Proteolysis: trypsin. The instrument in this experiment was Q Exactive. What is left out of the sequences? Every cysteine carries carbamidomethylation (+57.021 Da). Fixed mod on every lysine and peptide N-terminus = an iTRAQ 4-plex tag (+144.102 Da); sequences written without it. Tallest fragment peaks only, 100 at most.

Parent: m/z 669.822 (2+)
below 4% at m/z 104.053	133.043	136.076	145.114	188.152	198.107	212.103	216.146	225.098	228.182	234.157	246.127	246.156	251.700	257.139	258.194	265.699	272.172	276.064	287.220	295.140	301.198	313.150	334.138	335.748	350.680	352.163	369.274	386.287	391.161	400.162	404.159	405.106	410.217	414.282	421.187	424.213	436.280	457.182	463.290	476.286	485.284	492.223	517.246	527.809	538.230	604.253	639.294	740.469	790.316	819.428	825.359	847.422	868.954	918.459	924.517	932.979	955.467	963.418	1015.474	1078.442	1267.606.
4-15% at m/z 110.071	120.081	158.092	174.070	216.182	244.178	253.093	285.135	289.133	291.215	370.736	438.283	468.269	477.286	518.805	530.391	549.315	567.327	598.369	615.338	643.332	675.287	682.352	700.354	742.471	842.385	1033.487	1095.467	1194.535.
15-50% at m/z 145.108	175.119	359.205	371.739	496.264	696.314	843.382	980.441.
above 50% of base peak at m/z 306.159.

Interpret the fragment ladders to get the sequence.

In neutral form, the 2+ precursor at m/z 669.822 has a mass of 1337.629 Da.

y ions read from the C-terminal end; the starting point is water plus a proton (19.018):
y1 175.119: +156.101 = R
y2 306.159: +131.040 = M
y3 421.187: +115.028 = D
y4 492.223: +71.036 = A
y5 639.294: +147.071 = F
y6 696.314: +57.020 = G
y7 843.382: +147.068 = F
y8 980.441: +137.059 = H
y9 1095.467: +115.026 = D
Subtract the last y ion from the whole peptide (MH+): 243.17 = V with the terminal +144.10

Start at 1.007 (a proton) and follow the b series from the N-terminus:
b1 244.178: +243.171 = V with the terminal +144.10
b2 359.205: +115.027 = D
b3 496.264: +137.059 = H
b4 643.332: +147.068 = F
b5 700.354: +57.022 = G
b6 847.422: +147.068 = F
b7 918.459: +71.037 = A
b8 1033.487: +115.028 = D
From the final b ion to the whole peptide (MH+ minus water): 287.14 = possibly M + R, or T + W

matched_peptide = VDHFGFADMR; calculated_mass = 1337.631 Da.

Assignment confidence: 99%
Fragment annotation: 306.159 [y(2)]; 980.441 [y(8)]; 359.205 [b(2)]; 843.382 [y(7)]; 175.119 [y(1)]; 696.314 [y(6)]; 145.108 [whole tag]; 496.264 [b(3)]; 1095.467 [y(9)]; 468.269 [a(3)]; 1033.487 [b(8)]; 289.133 [y(2)-NH3]; 253.093 [int(DH)]; 110.071 [immonium H]; 615.338 [a(4)]; 643.332 [b(4)]; 244.178 [b(1)]; 216.182 [a(1)]; 158.092 [y(1)-NH3]; 285.135 [int(HF)]; 700.354 [b(5)]; 120.081 [immonium F]; 819.428 [a(6)]; 847.422 [b(6)]; 352.163 [int(FGF)]; 350.680 [b(5)++]; 400.162 [int(DHF)]; 257.139 [int(HF-CO)]; 517.246 [b(8)++]; 225.098 [int(DH-CO)]; 918.459 [b(7)]; 639.294 [y(5)]; 391.161 [int(GFAD)]; 404.159 [y(3)-NH3]; 492.223 [y(4)]; 457.182 [int(DHFG)]; 421.187 [y(3)]; 104.053 [immonium M]; 963.418 [y(8)-NH3]; 424.213 [b(6)++]; 1078.442 [y(9)-NH3]; 1015.474 [b(8)-H2O]; 334.138 [int(FAD)]